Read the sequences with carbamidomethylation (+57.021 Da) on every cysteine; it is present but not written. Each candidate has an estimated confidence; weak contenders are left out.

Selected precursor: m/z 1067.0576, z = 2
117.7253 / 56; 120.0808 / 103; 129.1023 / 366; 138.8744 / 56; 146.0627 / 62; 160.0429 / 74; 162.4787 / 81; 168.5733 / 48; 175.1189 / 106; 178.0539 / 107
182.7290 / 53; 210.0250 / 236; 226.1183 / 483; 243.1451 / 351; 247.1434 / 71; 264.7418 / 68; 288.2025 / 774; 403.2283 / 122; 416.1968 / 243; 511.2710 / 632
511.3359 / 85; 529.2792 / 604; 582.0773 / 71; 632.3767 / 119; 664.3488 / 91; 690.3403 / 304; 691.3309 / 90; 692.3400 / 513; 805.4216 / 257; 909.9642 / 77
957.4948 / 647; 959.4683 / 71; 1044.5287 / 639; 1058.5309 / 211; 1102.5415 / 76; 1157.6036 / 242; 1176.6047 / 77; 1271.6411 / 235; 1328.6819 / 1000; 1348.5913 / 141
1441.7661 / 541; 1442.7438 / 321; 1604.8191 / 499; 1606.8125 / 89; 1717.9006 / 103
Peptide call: (ac)-MNKLYIGNLSPAVTADDLR
Confidence: confident, 99%
Calculated mass: 2132.0936 Da
Error: +3.3 ppm
Matched intensity: 74%
Protein match: Insulin-like growth factor 2 mRNA-binding protein 2 (IGF2BP2, Q9Y6M1)
Species: Homo sapiens
Precursor neutral mass: 2132.101 Da
Residues whose order the peaks leave open: M1-K3, P11-V13, T14-D16
Annotated peaks: {"a1": 146.0627, "y1": 175.1189, "NK internal": 243.1451, "y2": 288.2025, "y3": 403.2283, "b3": 416.1968, "b4-18": 511.2710, "b4": 529.2792, "a5": 664.3488, "y6": 690.3403, "b5": 692.3400, "b6": 805.4216, "y9": 957.4948, "b8-17": 959.4683, "y10": 1044.5287, "precursor-17(2+)": 1058.5309, "y11": 1157.6036, "b10": 1176.6047, "y12": 1271.6411, "y13": 1328.6819, "y14": 1441.7661, "y15": 1604.8191, "y16": 1717.9006}

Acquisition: organism=Homo sapiens. A method paper presenting a Bayesian model for differential expression in labelling-based quantitative proteomics, which analyses peptide-level ratios. These runs belong to a benchmark in which the UPS1 standard protein mixture was spiked in at different amounts, so the differential expression states are known. Sample conditions: material: UPS1 protein standard spike-in; dose: 300 fmol UPS1; method: Q Exactive shotgun LC-MS/MS. The digesting enzyme was trypsin. Fragmentation type: HCD.